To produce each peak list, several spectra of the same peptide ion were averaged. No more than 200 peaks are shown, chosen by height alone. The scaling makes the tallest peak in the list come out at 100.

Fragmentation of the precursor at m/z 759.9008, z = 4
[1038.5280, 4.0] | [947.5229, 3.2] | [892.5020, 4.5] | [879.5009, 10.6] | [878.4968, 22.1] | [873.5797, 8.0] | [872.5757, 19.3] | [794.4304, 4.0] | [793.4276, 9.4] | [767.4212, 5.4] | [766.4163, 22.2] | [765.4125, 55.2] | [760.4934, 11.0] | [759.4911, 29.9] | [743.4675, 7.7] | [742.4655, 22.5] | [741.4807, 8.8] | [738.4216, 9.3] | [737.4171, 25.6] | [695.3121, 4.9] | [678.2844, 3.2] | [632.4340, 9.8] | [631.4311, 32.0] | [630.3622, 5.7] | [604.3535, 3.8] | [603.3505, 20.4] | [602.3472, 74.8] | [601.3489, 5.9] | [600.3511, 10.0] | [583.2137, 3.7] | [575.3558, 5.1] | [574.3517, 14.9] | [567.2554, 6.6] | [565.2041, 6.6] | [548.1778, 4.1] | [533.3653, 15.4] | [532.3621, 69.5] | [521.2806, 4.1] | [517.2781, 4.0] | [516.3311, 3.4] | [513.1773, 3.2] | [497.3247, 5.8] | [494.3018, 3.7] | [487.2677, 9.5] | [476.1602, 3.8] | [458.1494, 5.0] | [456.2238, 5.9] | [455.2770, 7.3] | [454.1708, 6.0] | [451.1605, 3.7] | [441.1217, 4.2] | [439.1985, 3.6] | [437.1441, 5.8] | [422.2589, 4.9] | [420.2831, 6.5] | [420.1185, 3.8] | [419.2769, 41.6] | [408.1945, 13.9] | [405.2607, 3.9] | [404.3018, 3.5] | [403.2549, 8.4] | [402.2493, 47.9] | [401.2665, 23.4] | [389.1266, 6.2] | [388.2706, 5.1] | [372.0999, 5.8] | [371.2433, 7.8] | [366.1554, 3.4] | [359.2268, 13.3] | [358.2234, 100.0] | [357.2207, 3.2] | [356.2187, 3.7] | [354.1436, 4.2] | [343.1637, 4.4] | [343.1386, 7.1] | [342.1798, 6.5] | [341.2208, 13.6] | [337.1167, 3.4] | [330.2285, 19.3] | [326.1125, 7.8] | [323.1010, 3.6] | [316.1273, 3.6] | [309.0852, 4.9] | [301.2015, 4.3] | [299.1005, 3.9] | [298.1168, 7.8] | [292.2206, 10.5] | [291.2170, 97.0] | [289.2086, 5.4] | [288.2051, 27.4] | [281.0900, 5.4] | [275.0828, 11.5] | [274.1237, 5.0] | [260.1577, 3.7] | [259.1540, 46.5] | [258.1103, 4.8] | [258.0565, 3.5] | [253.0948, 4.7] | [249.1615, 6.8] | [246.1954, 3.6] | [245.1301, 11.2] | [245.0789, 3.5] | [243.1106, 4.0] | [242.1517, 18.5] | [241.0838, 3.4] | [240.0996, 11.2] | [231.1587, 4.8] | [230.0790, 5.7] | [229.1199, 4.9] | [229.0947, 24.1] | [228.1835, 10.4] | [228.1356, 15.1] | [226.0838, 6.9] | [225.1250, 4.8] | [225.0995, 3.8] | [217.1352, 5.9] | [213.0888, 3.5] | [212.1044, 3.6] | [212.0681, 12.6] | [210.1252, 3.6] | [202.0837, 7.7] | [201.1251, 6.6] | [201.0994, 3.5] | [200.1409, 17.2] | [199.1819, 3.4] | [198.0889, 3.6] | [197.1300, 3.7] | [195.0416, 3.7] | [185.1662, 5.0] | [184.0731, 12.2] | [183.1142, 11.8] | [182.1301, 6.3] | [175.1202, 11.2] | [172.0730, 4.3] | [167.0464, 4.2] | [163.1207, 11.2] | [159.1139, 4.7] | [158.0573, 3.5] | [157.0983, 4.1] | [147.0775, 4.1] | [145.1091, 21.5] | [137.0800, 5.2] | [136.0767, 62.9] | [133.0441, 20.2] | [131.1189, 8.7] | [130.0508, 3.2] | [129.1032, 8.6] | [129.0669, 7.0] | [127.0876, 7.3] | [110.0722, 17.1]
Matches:
  (itraq4)-NVPFYLC(cam)NNSVEQNNNLIQVLQK(itraq4) | 0.99
Modifications: an iTRAQ 4-plex tag on the N-terminus, carbamidomethylation on C7 and an iTRAQ 4-plex tag on K23; Molecular formula: C128[13C]6H214N36[15N]2O40S; Calculated monoisotopic mass: 3035.5742 Da; Share of listed intensity explained: 71%; Order not fixed by the main ion series: N8-L17, I18-Q19
Assignments: 133.0441 immonium C(cam), 136.0767 immonium Y, 137.0800 immonium Y isotope, 145.1091 tag ion, 184.0731 internal-NS-H2O, 197.1300 internal-VP, 200.1409 internal-NL-CO, 201.0994 internal-NN-CO, 201.1251 internal-VE-CO, 202.0837 internal-NS, 217.1352 internal-PF-CO, 228.1356 internal-NL, 229.0947 internal-NN, 229.1199 internal-VE, 231.1587 a_1, 240.0996 internal-EQ-H2O, 242.1517 internal-IQ, 243.1106 internal-QN, 245.1301 internal-PF, 258.1103 internal-EQ, 259.1540 b_1, 260.1577 b_1 isotope, 274.1237 internal-LC(cam), 275.0828 internal-C(cam)N, 291.2170 y_1, 292.2206 y_1 isotope, 298.1168 internal-NNS-H2O, 316.1273 internal-NNS, 330.2285 a_2, 341.2208 internal-NLI, 342.1798 internal-NNL, 343.1386 internal-NNN, 358.2234 b_2, 359.2268 b_2 isotope, 389.1266 internal-C(cam)NN, 401.2665 y_2-H2O, 402.2493 y_2-NH3, 403.2549 y_2-NH3 isotope, 408.1945 internal-PFY, 419.2769 y_2, 420.2831 y_2 isotope, 455.2770 b_3, 456.2238 internal-NNNL, 476.1602 internal-C(cam)NNS, 521.2806 internal-PFYL, 532.3621 y_3, 533.3653 y_3 isotope, 574.3517 a_4, 575.3558 a_4 isotope, 602.3472 b_4, 603.3505 b_4 isotope, 604.3535 b_4 2nd isotope, 631.4311 y_4, 632.4340 y_4 isotope, 737.4171 a_5, 738.4216 a_5 isotope, 742.4655 y_5-NH3, 743.4675 y_5-NH3 isotope, 765.4125 b_5, 766.4163 b_5 isotope, 767.4212 b_5 2nd isotope, 872.5757 y_6, 873.5797 y_6 isotope, 878.4968 b_6, 879.5009 b_6 isotope, 1038.5280 b_7

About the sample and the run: The sample is from Plasmodium falciparum. Fragmentation type: HCD.